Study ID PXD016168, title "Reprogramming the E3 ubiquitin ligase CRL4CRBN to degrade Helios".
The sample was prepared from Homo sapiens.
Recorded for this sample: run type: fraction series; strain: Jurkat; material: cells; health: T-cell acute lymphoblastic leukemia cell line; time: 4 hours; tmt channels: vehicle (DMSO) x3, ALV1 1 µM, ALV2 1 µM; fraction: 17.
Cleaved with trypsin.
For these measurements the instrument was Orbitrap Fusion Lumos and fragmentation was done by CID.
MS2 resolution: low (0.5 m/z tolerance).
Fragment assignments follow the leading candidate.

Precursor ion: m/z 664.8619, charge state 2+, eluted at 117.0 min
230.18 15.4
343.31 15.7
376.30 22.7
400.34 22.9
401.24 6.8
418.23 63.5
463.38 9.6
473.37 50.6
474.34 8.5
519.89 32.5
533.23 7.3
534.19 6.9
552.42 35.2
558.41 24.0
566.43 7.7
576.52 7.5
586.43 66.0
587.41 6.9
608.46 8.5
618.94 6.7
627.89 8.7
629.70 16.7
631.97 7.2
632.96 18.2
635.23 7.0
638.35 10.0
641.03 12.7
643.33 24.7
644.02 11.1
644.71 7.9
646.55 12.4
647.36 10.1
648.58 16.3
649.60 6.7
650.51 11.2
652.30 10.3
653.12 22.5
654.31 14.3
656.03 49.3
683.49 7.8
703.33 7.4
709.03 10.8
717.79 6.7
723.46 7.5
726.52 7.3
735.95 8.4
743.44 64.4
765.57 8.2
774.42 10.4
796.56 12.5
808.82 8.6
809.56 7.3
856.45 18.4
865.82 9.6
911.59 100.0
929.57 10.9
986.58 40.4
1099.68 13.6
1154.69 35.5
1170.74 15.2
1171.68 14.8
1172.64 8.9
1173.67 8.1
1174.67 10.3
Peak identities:
y3 418.23
y4 533.23
y6 743.44
y7 929.57
y8 986.58
b1 343.31
b2 400.34
b3 586.43
b4 683.49
b5 796.56
b6 911.59
b8 1154.69
y6-NH3 726.52
a3 558.41
prec-H2O++ 656.03
b3 isotope 587.41
Putative peptide: (+229.16)-LGWPLDQDR (prob. 0.99)
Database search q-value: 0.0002; Protein match: PHD finger protein 20 (PHF20, Q9BVI0)